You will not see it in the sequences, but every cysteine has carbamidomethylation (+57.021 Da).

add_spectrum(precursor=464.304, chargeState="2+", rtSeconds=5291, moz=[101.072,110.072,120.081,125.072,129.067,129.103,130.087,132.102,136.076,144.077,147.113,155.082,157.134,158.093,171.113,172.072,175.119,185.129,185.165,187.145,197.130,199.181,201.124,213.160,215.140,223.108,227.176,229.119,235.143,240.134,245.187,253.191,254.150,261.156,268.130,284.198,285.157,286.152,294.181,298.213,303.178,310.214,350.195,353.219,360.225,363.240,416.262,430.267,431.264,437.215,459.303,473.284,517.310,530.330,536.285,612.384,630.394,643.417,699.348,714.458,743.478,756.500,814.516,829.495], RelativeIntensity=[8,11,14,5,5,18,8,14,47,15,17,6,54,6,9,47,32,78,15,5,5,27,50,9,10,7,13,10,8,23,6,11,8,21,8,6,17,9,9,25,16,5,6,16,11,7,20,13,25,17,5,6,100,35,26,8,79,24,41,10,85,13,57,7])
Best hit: IALLTIGAR - 99%
PTMs: none
Monoisotopic mass: 926.5913 Da
Intensity explained: 50%
Cleavages seen: 7 of 8
Source protein: Small ribosomal subunit protein uS7 (RPS5, Q5AG43)
Taxon: Candida albicans
Termini: one end was not made by the enzyme
Assigned peaks: 175.12 [y1], 303.18 [y3], 416.26 [y4], 517.31 [y5], 630.39 [y6], 743.48 [y7], 814.52 [y8], 185.13 [b2], 298.21 [b3], 158.09 [y1-NH3], 286.15 [y3-NH3], 612.38 [y6-H2O], 363.24 [y7-H2O^2+], 157.13 [a2], 101.07 [int(GA-CO)], 129.07 [int(GA)], 171.11 [int(IG)], 187.15 [int(LT-CO)], 197.13 [int(LT-H2O)], 199.18 [int(LL-CO)], 215.14 [int(LT)], 227.18 [int(LL)]

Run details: The digestion used trypsin. Peptides were fragmented with HCD.